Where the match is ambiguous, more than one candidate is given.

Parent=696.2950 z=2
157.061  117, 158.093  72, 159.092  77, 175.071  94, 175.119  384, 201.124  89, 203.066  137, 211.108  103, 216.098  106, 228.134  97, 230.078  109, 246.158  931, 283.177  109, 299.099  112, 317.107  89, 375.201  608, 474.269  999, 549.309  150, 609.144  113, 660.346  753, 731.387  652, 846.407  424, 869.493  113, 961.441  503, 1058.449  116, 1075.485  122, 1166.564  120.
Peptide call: SDNNDDAWVEAR (99%)
Molecular formula: C56H82N18O24 | Error: +0.4 ppm | Matched intensity: 85% | Cleavages seen: 10 of 11 | Protein match: Chaperone, heat shock protein 70 (dnaK, B5YMV8) | Residues: 133-144 | Order not fixed by the main ion series: S1-D2
Marked peaks:
158.09: y(1)-NH3
159.09: imm W
175.07: a(2)
175.12: y(1)
203.07: b(2)
230.08: int DN
246.16: y(2)
299.10: b(3)-H2O
317.11: b(3)
375.20: y(3)
474.27: y(4)
660.35: y(5)
731.39: y(6)
846.41: y(7)
961.44: y(8)
1058.45: y(9)-NH3
1075.49: y(9)

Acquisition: Log-phase biomass pooled from duplicate cultures; SDS/HEPES lysis, DTT/iodoacetamide, magnetic bead (SP3-like) cleanup, overnight trypsin digestion; reverse-phase LC-MS/MS on a Q Exactive, technical triplicate injections, spectral counting. Sample details: organism: Thalassiosira pseudonana; strain: CCMP1335; material: whole cells; treatment: cobalt added (no zinc); time: log phase; medium: EDTA-buffered trace metal seawater medium. The proteins underwent trypsin digestion. MS instrument: Q Exactive.